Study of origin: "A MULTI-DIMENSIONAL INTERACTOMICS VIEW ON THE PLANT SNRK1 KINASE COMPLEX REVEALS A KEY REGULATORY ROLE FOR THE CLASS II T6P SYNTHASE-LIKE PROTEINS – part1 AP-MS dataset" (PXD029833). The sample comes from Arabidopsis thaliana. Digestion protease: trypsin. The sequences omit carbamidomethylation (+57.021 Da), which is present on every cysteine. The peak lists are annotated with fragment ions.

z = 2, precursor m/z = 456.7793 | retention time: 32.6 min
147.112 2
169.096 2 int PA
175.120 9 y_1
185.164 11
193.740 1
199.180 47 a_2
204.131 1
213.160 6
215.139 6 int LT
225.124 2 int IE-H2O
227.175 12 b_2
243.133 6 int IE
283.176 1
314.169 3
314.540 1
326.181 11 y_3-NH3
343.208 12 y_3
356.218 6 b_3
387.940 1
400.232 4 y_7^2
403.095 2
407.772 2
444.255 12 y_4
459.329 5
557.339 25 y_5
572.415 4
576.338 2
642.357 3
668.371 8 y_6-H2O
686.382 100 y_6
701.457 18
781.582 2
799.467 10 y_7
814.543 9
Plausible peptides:
1. LIELTPAR (confidence 99%)
Modified residues: none
Calculated mass: 911.5440 Da
Mass error: +0.0 ppm
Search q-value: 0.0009
Observed mass: 911.544 Da
Stretches of unproven order: P6-A7